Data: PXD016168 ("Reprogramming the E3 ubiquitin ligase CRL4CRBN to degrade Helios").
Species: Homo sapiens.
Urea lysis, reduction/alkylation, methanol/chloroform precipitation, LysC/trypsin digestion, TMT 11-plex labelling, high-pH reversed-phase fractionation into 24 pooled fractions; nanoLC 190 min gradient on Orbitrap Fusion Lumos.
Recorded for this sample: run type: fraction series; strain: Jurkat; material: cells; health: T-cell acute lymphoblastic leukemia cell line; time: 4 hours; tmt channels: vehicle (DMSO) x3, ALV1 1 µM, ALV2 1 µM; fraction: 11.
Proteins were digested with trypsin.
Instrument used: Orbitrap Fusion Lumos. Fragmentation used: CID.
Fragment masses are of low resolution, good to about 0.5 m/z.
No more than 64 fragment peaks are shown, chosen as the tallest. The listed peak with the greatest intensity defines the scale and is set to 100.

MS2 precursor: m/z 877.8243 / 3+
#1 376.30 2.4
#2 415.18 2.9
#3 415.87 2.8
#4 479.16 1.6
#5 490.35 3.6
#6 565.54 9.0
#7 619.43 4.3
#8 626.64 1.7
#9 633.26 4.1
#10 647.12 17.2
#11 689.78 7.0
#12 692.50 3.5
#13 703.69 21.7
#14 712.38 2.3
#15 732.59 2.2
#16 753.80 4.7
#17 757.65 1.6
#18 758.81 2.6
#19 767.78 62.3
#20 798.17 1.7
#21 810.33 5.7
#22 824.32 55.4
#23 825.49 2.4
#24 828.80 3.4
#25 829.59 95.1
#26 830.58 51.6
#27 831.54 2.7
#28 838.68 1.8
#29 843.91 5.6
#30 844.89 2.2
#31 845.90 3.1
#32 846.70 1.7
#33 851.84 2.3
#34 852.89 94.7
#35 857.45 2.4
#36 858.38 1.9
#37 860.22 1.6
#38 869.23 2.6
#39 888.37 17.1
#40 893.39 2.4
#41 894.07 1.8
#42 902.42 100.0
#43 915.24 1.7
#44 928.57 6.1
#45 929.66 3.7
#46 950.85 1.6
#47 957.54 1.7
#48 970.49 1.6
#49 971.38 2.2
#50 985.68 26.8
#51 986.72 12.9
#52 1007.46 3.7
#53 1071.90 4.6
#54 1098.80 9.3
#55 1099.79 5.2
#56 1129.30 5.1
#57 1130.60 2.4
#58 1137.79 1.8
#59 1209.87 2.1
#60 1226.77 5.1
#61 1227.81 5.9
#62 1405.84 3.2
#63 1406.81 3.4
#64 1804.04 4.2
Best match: [TMT6plex]-VYSIHQGDYIQLGVPLENK[TMT6plex]
Assignment confidence: 99%
PTMs: a TMT 6/10/11-plex tag on the N-terminus and a TMT 6/10/11-plex tag on K19 | Molecular formula: C115[13C]8H193N27[15N]2O34 | Monoisotopic mass: 2630.4474 Da | Share of listed intensity explained: 75% | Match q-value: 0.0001 | Source protein: E3 ubiquitin-protein ligase RNF8 (RNF8, O76064) | Taxon: Homo sapiens | Stretches of unproven order: V1-I4, H5-D8, V14-P15
Fragment ions: 376.30: y1, 490.35: y2, 619.43: y3, 732.59: y4, 928.57: y6, 985.68: y7, 1098.80: y8, 1226.77: y9, 692.50: b4, 565.54: b8^2, 647.12: b9^2, 1405.84: b10, 703.69: b10^2, 767.78: b11^2, 824.32: b12^2, 852.89: b13^2, 1071.90: b17^2, 1209.87: y9-NH3, 829.59: y5 or b5, 902.42: y14^2 or b14^2, 986.72: y7+i, 1099.79: y8+i, 1406.81: b10+i